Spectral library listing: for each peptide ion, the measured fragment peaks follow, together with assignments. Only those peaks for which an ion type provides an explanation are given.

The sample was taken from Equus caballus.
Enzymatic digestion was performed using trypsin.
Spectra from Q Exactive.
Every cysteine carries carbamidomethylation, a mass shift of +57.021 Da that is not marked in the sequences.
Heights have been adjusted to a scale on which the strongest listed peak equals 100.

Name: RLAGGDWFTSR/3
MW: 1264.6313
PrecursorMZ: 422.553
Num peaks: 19
112.088 10 immonium R-NH3
120.081 100 immonium F
157.109 4 y1-H2O
158.093 9 y1-NH3
159.092 74 immonium W
175.119 45 y1
221.129 11 int(FT-CO)
244.141 5 y2-H2O
245.125 7 y2-NH3
249.124 6 int(FT)
262.151 10 y2
270.193 5 b2
363.199 48 y3
455.274 8 b5
492.257 5 y4-H2O
510.268 43 y4
553.272 4 b6-NH3
570.301 73 b6
756.383 8 b7
Confidence: high, 99%

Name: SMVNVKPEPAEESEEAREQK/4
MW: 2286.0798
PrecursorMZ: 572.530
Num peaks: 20
101.072 12 immonium Q
102.056 22 immonium E
129.103 100 y1-H2O
130.087 15 y1-NH3
147.113 27 y1
191.085 66 a2
219.080 34 b2
298.141 9 int(EPA)
313.187 9 int(VNV)
631.351 9 y5
701.827 33 y12 2+
742.390 20 y6-H2O
760.401 12 y6
805.869 6 y14-H2O 2+
814.877 21 y14 2+
889.437 8 y7
976.471 15 y8
1105.506 8 y9
1234.556 7 y10
1402.640 11 y12
Confidence: high, 99%

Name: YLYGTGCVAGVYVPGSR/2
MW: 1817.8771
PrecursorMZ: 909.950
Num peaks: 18
136.076 100 immonium Y
175.119 11 y1
221.093 9 int(YG)
245.129 10 y2-NH3
249.160 54 a2
277.156 27 b2
399.200 18 y4-NH3
416.226 84 y4
515.297 9 y5
678.359 30 y6
834.451 33 y8
905.485 48 y9
1004.556 15 y10
1164.589 16 y11
1221.608 28 y12
1322.652 9 y13
1379.676 20 y14
1542.734 17 y15
Confidence: high, 99%